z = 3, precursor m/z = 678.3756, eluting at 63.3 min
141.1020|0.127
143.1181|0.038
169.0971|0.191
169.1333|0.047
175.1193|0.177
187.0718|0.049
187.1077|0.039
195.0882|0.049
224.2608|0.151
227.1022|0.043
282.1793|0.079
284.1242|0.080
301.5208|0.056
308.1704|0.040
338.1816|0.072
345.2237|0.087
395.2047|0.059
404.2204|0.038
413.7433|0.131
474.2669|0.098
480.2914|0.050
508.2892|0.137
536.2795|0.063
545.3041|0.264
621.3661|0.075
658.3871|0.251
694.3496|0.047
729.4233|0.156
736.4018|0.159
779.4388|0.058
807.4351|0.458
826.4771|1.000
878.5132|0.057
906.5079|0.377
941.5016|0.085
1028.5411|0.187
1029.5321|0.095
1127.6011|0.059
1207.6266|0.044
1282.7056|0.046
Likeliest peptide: SLHGLLDAVVSDPALAEAVR (confident)
Modifications: none
Formula: C89H149N25O29
Calculated mass: 2032.0953 Da
Intensity explained: 89%
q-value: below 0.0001
Neutral mass: 2032.105 Da
Order not shown by the fragments: S1-H3, A18-V19
Ions assigned: 175.1193 y1; 345.2237 y3; 474.2669 y4; 545.3041 y5; 658.3871 y6; 729.4233 y7; 826.4771 y8; 413.7433 y8^2+; 941.5016 y9; 1028.5411 y10; 1127.6011 y11; 338.1816 b3; 395.2047 b4; 508.2892 b5; 621.3661 b6; 736.4018 b7; 807.4351 b8; 404.2204 b8^2+; 906.5079 b9; 1207.6266 b12; 480.2914 a5; 779.4388 a8; 878.5132 a9; 141.1020 int PA-CO; 169.0971 int PA; 187.0718 int DA; 187.1077 int VS; 195.0882 int HG; 282.1793 int PAL; 284.1242 int DPA; 308.1704 int LHG

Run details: The sample analysed here came from Streptomyces peucetius subsp. caesius. Digested with trypsin. Fragmentation was carried out by HCD, with Q Exactive HF as the instrument.